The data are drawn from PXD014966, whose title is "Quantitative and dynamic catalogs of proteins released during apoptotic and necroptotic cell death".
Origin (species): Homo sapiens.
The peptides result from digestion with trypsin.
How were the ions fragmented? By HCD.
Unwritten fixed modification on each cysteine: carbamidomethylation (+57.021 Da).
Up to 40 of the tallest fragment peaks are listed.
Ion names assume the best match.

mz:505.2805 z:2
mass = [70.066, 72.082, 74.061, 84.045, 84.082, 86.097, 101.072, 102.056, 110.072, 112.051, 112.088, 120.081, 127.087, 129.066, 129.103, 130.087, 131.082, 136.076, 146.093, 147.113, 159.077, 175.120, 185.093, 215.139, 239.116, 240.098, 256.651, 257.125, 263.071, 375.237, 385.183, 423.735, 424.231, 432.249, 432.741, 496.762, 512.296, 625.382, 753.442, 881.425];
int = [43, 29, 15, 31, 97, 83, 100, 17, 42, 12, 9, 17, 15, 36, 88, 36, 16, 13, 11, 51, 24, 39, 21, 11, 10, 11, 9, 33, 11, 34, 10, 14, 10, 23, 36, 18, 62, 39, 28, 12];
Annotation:
y1 +R 175.12
y3 +SI 375.24
y4 +H 512.30
y4^2 256.65
y5 +I 625.38
y6 +Q 753.44
b2 +GA 129.07
b3 +Q 257.13
b4 +Q 385.18
y7-H2O^2 432.25
y7-NH3^2 432.74
b3-H2O 239.12
b3-NH3 240.10
a2 101.07
prec-NH3^2 496.76
imm(Q-NH3) 84.05
imm(L/I) 86.10
imm(H) 110.07
imm(R-NH3) 112.09
Likeliest peptide: GAQQIHSIR (almost certain)
Modified residues: none
Molecular formula: C42H72N16O13
Monoisotopic mass: 1008.5465 Da
Precursor mass error: -0.0 ppm
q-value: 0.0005
Source protein: Transcriptional repressor p66-alpha (GATAD2A, Q86YP4)
Residues: 250-258
Protein's organism: Homo sapiens
Precursor neutral mass: 1008.546 Da
Order not shown by the fragments: G1-A2, S7-I8